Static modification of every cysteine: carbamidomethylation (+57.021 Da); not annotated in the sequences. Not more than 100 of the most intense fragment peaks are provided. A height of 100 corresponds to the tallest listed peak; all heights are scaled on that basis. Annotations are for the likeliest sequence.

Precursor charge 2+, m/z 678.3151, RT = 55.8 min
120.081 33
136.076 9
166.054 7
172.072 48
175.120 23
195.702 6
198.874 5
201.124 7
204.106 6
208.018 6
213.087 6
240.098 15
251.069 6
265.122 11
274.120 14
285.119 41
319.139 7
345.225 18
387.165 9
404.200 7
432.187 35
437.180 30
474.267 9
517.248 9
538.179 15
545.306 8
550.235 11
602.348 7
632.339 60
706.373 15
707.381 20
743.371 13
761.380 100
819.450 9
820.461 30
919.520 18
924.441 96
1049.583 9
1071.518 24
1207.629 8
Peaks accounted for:
| m/z | ion |
|---|---|
| 175.120 | y1 +R |
| 345.225 | y3 +AV |
| 474.267 | y4 +E |
| 545.306 | y5 +A |
| 632.339 | y6 +S |
| 761.380 | y7 +E |
| 924.441 | y8 +Y |
| 1071.518 | y9 +F |
| 285.119 | b3 +[Acetyl]-AGN |
| 432.187 | b4 +F |
| 743.371 | y7-18 |
| 172.072 | internal-GN |
| 319.139 | internal-GNF |
| 120.081 | imm. F |
| 136.076 | imm. Y |
Interpretation: [Acetyl]-AGNFYESAEAVR (very high, 99%)
Formula: C59H86N16O21
Calculated mass: 1354.6153 Da
Matched intensity: 65%
Backbone bonds with an ion: 8 of 11
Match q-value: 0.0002
Protein match: DNA, SC026 (AO090026000055, Q2UFW2)
Protein positions: 2-13
Taxon: Aspergillus oryzae

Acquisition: Species in the dataset: Lathyrus oleraceus and Aspergillus oryzae RIB40. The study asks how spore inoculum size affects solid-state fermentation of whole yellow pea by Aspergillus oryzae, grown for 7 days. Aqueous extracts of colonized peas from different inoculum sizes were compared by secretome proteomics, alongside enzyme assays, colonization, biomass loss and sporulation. Sample conditions: material: aqueous extract of colonized pea; time: 7 days; medium: whole yellow pea (solid-state fermentation). Digestion enzyme: trypsin. Data acquired on Orbitrap Exploris 480.